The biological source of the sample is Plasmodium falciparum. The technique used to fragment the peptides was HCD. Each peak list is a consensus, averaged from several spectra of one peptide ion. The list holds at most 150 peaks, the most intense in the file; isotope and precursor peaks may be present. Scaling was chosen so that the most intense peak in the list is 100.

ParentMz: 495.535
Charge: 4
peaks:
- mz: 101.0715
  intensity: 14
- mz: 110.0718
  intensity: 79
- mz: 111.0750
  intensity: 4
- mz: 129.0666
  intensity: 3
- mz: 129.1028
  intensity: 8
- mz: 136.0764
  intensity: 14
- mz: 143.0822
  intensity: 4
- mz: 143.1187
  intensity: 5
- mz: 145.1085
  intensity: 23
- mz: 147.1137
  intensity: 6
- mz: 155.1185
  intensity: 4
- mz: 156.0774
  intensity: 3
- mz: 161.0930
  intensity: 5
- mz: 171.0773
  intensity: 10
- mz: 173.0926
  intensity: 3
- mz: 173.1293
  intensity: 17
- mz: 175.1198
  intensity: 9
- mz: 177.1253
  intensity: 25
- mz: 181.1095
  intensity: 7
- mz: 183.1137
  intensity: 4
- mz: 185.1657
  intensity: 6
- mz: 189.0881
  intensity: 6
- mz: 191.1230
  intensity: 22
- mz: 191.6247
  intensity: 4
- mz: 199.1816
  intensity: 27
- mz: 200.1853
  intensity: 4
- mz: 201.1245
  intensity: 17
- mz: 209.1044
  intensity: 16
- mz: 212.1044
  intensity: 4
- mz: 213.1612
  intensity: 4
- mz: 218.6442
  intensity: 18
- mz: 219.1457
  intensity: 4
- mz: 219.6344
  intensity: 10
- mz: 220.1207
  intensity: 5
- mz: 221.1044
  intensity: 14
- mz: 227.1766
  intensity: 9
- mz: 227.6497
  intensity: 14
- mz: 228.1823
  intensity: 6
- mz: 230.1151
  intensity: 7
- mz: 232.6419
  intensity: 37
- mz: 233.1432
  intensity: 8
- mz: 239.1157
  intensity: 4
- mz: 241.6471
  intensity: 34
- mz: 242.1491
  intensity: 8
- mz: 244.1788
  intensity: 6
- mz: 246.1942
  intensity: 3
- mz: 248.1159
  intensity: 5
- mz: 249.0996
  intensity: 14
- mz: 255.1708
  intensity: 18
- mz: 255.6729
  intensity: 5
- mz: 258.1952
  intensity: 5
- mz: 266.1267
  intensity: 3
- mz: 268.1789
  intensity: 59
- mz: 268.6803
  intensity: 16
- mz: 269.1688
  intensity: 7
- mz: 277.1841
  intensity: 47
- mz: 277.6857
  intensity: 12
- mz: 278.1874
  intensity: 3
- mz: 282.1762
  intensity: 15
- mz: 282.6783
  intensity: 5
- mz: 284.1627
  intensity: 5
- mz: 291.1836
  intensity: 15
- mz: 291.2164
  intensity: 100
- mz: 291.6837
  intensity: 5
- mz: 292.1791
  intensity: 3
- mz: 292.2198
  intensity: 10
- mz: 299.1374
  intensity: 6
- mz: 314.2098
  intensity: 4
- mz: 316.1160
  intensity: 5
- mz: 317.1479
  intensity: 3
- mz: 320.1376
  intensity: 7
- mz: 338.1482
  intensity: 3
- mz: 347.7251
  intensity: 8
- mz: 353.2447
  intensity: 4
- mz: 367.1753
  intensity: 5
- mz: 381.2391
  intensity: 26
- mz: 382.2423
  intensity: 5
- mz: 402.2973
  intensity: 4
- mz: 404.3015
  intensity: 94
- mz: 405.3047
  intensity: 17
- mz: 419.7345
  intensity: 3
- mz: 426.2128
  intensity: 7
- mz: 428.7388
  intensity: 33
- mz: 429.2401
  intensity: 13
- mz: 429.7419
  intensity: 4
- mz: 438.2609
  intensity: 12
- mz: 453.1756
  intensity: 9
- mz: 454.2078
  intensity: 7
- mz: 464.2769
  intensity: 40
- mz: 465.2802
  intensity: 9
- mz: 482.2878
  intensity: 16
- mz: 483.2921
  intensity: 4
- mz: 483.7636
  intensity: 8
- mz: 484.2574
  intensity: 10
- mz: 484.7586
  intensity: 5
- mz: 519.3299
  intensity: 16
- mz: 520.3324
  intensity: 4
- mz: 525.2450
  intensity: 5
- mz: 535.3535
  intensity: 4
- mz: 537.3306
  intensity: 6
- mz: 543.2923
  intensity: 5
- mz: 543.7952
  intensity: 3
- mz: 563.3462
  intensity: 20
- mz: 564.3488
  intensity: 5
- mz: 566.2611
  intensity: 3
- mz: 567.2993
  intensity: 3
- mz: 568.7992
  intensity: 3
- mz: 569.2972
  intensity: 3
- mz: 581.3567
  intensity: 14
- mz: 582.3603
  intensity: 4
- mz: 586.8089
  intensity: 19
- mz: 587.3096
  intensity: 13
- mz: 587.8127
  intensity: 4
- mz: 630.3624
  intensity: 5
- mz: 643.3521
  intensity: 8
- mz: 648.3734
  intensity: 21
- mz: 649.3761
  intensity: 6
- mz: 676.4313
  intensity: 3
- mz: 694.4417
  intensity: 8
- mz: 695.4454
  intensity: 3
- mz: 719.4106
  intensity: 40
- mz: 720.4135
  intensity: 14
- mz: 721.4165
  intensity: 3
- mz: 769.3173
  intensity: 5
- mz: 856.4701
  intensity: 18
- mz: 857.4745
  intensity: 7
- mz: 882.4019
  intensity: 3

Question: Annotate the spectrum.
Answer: y1 +K(+144.10) 291.2164, y2 +I 404.3015, y3 +D 519.3299, y4 +E 648.3734, y5 +A 719.4106, y6 +H 856.4701, y6^2 428.7388, y8^2 +TQ 543.2923, y9^2 +S 586.8089, y10^2 +I 643.3521, b1 +(+144.10)-V 244.1788, b2 +H 381.2391, b2^2 191.1230, b3 +T 482.2878, b3^2 241.6471, b4 +V 581.3567, b4^2 291.1836, b5 +L 694.4417, b5^2 347.7251, y4-H2O 630.3624, y6-H2O^2 419.7345, y7-H2O^2 483.7636, y7-NH3^2 484.2574, b3-H2O 464.2769, b3-H2O^2 232.6419, b4-H2O 563.3462, b4-H2O^2 282.1762, b5-H2O 676.4313, a2 353.2447, int ST-CO 161.0930, int ST-H2O 171.0773, int TV-CO 173.1293, int HA-CO 181.1095, int TV-H2O 183.1137, int VL-CO 185.1657, int ST 189.0881, int LI-CO 199.1816, int TV 201.1245, int HA 209.1044, int TQ-H2O 212.1044, int VL 213.1612, int HT-H2O 221.1044, int LI 227.1766, int TQ 230.1151, int HT 239.1157, int QH 266.1267, int STQ-H2O 299.1374, int TVL 314.2098, int AED 316.1160, int STQ 317.1479, int HAE-H2O 320.1376, int HAE 338.1482, int TQH 367.1753, int HAED 453.1756, int STQH 454.2078, Imm-Q 101.0715, Imm-H 110.0718, tag ion 145.1085, Imm-H+i 111.0750, b2^2+i 191.6247, int LI-CO+i 200.1853, b3-H2O^2+i 233.1432, b3^2+i 242.1491, b4-H2O^2+i 282.6783, b4^2+i 291.6837, y1+i 292.2198, b2+i 382.2423, y2+i 405.3047, y6^2+i 429.2401, y6^2+2i 429.7419, b3-H2O+i 465.2802, b3+i 483.2921, y7-NH3^2+i 484.7586, y3+i 520.3324, y8^2+i 543.7952, b4-H2O+i 564.3488, b4+i 582.3603, y9^2+i 587.3096, y9^2+2i 587.8127, y4+i 649.3761, b5+i 695.4454, y5+i 720.4135, y5+2i 721.4165, y6+i 857.4745

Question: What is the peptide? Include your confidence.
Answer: (+144.10)-VHTVLISTQHAEDIK(+144.10) (99%)

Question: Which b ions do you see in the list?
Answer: b1, b2, b3, b4 and b5.